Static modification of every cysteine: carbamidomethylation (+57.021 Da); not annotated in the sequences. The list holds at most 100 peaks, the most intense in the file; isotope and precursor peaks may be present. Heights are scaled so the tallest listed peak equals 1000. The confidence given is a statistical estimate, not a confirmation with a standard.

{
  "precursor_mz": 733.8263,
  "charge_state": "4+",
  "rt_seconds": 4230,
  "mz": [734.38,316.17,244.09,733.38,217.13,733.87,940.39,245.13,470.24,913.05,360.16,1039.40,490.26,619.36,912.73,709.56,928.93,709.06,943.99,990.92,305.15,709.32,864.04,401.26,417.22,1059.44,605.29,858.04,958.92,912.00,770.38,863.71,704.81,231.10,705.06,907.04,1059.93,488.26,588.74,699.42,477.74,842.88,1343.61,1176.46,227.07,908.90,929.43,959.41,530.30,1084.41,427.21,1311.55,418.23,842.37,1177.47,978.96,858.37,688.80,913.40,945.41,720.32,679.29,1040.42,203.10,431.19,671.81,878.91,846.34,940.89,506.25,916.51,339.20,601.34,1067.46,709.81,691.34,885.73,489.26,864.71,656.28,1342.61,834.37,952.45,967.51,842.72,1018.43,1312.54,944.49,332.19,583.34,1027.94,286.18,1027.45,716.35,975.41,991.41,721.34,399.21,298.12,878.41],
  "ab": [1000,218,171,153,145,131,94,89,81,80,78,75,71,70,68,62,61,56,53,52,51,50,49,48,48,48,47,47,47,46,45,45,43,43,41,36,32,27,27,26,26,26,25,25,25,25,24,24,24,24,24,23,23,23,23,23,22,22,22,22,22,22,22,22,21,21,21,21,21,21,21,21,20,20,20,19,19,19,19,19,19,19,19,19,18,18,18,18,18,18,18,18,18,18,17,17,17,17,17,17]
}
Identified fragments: none made
Interpretation: unknown
Measured neutral mass: 2931.276 Da

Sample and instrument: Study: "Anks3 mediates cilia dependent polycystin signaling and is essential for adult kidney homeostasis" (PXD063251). Material from Mus musculus was analysed. Recorded for this sample: strain: Pkd1 flox/flox; Pax8rtTA; TetOCre; material: primary kidney cell culture; extract: anti-Anks3 immunoprecipitate, 75 kDa gel band. Protease used: trypsin. Run on Q Exactive Plus.